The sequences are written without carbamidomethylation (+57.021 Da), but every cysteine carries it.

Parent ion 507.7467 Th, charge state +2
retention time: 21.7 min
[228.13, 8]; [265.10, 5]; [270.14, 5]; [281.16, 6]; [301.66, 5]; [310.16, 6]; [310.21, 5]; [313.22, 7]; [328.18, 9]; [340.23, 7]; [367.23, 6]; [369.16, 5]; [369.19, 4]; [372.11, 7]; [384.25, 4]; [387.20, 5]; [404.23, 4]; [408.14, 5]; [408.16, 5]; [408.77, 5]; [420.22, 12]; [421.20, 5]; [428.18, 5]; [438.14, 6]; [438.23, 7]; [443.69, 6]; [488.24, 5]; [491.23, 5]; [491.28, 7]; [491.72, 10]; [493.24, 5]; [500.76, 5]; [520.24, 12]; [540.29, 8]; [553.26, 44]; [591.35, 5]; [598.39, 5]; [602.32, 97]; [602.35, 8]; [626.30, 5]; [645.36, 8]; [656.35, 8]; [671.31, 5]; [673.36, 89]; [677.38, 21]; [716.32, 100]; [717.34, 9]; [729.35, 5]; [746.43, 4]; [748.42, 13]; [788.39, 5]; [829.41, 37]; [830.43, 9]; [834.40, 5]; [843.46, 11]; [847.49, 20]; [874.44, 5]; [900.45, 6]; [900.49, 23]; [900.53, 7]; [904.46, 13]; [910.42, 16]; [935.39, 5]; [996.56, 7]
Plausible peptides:
1) NALYDQYK | 99%
Modifications: none
Chemical formula: C46H67N11O15
Calculated mass: 1013.4818 Da
Share of listed intensity explained: 26%
Cleavages seen: 5 of 7
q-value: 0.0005
From protein: DNA polymerase I (polA, A0A0H3CCK5)
Species: Caulobacter vibrioides
Interpreted peaks: 281.16 b3-H2O+ | 438.23 y3+ | 520.24 int(LYDQ) | 553.26 y4+ | 716.32 y5+ | 829.41 y6+ | 900.45 y7+

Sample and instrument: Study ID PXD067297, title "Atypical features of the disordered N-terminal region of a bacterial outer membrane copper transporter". organism=Caulobacter vibrioides NA1000. Conditions of this sample: strain: NA1000; medium: PYE. The peptides result from digestion with trypsin. Source instrument: timsTOF Pro.